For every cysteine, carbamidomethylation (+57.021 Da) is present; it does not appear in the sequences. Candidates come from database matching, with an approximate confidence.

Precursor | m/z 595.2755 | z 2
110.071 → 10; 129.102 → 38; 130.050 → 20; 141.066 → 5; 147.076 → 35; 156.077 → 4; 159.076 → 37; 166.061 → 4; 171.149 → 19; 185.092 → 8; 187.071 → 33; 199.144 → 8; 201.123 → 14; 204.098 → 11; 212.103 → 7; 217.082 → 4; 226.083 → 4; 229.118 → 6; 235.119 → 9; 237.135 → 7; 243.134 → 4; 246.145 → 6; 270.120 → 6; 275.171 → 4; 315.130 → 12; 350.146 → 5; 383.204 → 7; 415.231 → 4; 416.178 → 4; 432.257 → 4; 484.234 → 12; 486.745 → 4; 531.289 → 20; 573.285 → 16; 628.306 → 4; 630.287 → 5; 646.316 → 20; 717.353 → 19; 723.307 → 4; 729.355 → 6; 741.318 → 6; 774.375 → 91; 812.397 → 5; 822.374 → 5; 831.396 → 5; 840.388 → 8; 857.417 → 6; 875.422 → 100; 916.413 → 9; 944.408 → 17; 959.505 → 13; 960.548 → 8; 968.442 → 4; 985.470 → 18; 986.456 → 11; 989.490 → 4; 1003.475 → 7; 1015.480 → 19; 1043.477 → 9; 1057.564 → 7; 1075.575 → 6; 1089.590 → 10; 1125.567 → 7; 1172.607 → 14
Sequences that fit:
  DAQTGADREVQ	0.99
Modified residues: none
Molecular formula: C46H76N16O21
Monoisotopic mass: 1188.5371 Da
Share of listed intensity explained: 60%
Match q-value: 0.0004
From protein: Probable 26S proteasome regulatory subunit 6B (rpt-3, P46502)
Taxon: Caenorhabditis elegans
Neutral mass: 1188.536 Da
Residues the ladder does not order: D1-A2, R8-E9
Labelled peaks:
875.422: y8
774.375: y7
159.076: a2
147.076: y1
187.071: b2
531.289: y4
646.316: y5
130.050: y1-NH3
1015.480: a10
717.353: y6
985.470: y9-H2O
944.408: b9
315.130: b3
986.456: y9-NH3
1043.477: b10
916.413: a9
1003.475: y9
246.145: y2
229.118: y2-NH3
857.417: y8-H2O
628.306: y5-H2O
416.178: b4

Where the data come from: The origin of the sample is Caenorhabditis elegans. Digestion of the proteins employed chymotrypsin.